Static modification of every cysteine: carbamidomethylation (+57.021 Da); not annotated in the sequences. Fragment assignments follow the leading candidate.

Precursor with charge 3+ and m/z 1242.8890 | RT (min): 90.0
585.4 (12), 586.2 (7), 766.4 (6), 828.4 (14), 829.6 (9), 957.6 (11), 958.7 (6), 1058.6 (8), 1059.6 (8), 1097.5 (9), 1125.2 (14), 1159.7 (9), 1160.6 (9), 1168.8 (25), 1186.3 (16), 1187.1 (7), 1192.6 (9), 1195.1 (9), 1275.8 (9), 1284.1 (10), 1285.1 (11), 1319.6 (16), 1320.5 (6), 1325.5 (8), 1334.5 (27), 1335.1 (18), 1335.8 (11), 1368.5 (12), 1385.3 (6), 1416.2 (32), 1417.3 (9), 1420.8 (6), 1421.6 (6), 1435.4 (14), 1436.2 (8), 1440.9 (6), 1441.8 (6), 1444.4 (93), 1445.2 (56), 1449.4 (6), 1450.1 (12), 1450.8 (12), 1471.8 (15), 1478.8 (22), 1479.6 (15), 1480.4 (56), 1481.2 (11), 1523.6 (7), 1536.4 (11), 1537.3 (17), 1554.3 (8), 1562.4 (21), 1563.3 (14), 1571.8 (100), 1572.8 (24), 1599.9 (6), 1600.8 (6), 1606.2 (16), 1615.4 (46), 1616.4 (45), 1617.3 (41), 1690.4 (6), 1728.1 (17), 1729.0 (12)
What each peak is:
585.4: y5
828.4: y7
1058.6: y9
1159.7: y10
1319.6: y11
1420.8: y12
1284.1: y22²⁺
1334.5: y23²⁺
1416.2: y24²⁺
1444.4: y25²⁺
1480.4: y26²⁺
1690.4: y29²⁺
1450.1: b25²⁺
1478.8: b26²⁺
1571.8: b27²⁺
1615.4: b28²⁺
1728.1: b30²⁺
1606.2: b28-H2O²⁺
957.6: y8 or y25-H2O³⁺
829.6: y7 M+1
1320.5: y11 M+1
1421.6: y12 M+1
Best hit: LSFFCLAGYTTESGRQEEQ(deam)TTCTTEGWSPEPR 0.50; alternatively LSFFCLAGYTTESGRQ(deam)EEQTTCTTEGWSPEPR 0.40
Localization is not certain.
Protein match: Coagulation factor XIII B chain (F13B, P05160); Species: Homo sapiens; Observed mass: 3725.645 Da

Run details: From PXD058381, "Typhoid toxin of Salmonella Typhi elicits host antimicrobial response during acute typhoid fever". The material is from Homo sapiens. Experimental condition: material: blood plasma, immunodepleted of 14 abundant proteins. Enzyme used for proteolysis: trypsin. Recorded with CID fragmentation (instrument: LTQ Orbitrap Elite). The fragment scans are low resolution (about ±0.5 m/z).